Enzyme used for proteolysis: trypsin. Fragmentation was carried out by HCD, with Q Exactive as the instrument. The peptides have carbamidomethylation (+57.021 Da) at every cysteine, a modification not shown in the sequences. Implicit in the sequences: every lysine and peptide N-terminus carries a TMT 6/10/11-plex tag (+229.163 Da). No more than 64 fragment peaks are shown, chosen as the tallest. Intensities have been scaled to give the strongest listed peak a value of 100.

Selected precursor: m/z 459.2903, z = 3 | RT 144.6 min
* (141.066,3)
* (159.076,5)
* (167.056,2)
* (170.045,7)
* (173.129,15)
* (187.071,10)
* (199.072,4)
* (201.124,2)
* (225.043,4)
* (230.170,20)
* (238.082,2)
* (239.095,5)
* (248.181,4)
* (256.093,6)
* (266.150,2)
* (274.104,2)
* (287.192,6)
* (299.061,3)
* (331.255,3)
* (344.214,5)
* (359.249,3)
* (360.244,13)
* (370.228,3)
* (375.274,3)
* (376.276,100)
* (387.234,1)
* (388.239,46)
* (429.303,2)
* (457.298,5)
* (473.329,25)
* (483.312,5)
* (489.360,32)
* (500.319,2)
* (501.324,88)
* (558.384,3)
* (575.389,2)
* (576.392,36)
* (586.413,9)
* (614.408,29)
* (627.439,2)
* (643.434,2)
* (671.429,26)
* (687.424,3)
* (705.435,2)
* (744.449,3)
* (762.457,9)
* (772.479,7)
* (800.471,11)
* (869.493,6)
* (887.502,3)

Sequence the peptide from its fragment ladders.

Since the precursor at m/z 459.2903 has charge 3+, its neutral mass is 1374.849 Da.

Reading from the C-terminal end, the y series starts at water plus a proton (19.018):
y1 376.276: +357.258 = K(+229.16)
y2 489.360: +113.084 = L/I
y3 576.392: +87.032 = S
y4 705.435: +129.043 = E
y5 762.457: +57.022 = G
How far from the last y ion to MH+? 613.40 = an unread stretch

b ladder as read from the N-terminus, with a proton (1.007) as the base:
b1 287.192: +286.185 = G with the terminal +229.16
b2 388.239: +101.047 = T
b3 501.324: +113.085 = L/I
b4 614.408: +113.084 = L/I
b5 671.429: +57.021 = G
b6 800.471: +129.042 = E
b7 887.502: +87.031 = S
Going from the last b ion to the whole peptide (MH+ minus water): 470.34 = a mass that would fit K(+229.16) + L/I

The spectrum is assigned to GTLLGESLK, calculated mass 1374.849 Da. The steps do not tell L from I, so the letters chosen there are not shown by the ladders.

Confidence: 99%
Fragment assignments: y1+ = 376.276, y2+ = 489.360, y3+ = 576.392, y4+ = 705.435, y5+ = 762.457, b1+ = 287.192, b2+ = 388.239, b3+ = 501.324, b4+ = 614.408, b5+ = 671.429, b6+ = 800.471, b7+ = 887.502, y1-NH3+ = 359.249, y3-H2O+ = 558.384, y4-H2O+ = 687.424, y4-H2O++ = 344.214, y5-H2O+ = 744.449, b2-H2O+ = 370.228, b3-H2O+ = 483.312, b7-H2O+ = 869.493, a2+ = 360.244, a3+ = 473.329, a4+ = 586.413, a5+ = 643.434, a6+ = 772.479, int GE-CO = 159.076, int SL-CO = 173.129, int GE = 187.071, int SL = 201.124, int GES-H2O = 256.093, int GES = 274.104, tag ion = 230.170